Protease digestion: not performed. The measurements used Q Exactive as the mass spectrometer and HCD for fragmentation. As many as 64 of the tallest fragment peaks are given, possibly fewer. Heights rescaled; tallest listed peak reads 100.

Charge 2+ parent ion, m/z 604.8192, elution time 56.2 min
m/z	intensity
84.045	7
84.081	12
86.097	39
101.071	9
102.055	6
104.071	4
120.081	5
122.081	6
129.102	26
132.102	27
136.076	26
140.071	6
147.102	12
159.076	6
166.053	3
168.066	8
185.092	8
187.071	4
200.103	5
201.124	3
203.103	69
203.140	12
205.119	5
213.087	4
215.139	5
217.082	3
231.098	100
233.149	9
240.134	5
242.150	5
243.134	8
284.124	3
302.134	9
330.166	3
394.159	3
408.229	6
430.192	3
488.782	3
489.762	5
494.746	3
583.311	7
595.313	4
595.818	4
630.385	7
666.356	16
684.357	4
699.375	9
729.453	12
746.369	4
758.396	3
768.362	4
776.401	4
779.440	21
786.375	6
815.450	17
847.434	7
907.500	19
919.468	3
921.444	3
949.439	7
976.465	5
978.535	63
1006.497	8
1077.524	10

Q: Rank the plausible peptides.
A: TEAQLRYGSAL
P(correct): 99%

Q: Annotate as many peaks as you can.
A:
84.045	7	imm. E-18
84.081	12	n/a
86.097	39	imm. L/I
101.071	9	imm. Q
102.055	6	imm. E
104.071	4	n/a
120.081	5	n/a
122.081	6	n/a
129.102	26	n/a
132.102	27	y1
136.076	26	imm. Y
140.071	6	n/a
147.102	12	n/a
159.076	6	internal SA
166.053	3	n/a
168.066	8	n/a
185.092	8	n/a
187.071	4	n/a
200.103	5	internal AQ
201.124	3	n/a
203.103	69	a2
203.140	12	y2
205.119	5	n/a
213.087	4	b2-18
215.139	5	n/a
217.082	3	n/a
231.098	100	b2
233.149	9	n/a
240.134	5	n/a
242.150	5	internal QL
243.134	8	n/a
284.124	3	b3-18
302.134	9	b3
330.166	3	n/a
394.159	3	n/a
408.229	6	n/a
430.192	3	b4
488.782	3	n/a
489.762	5	n/a
494.746	3	b9-18(2+)
583.311	7	n/a
595.313	4	n/a
595.818	4	parent-18(2+)
630.385	7	n/a
666.356	16	y6
684.357	4	n/a
699.375	9	b6
729.453	12	n/a
746.369	4	n/a
758.396	3	n/a
768.362	4	n/a
776.401	4	n/a
779.440	21	y7
786.375	6	n/a
815.450	17	n/a
847.434	7	n/a
907.500	19	y8
919.468	3	b8
921.444	3	n/a
949.439	7	n/a
976.465	5	n/a
978.535	63	y9
1006.497	8	b9
1077.524	10	b10

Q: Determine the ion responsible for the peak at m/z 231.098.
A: m/z 231.098, ion b2, the first 2 residues (TE), charge 1+.

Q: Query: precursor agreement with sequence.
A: Error in ppm: +3.4 (calculated m/z 604.8171).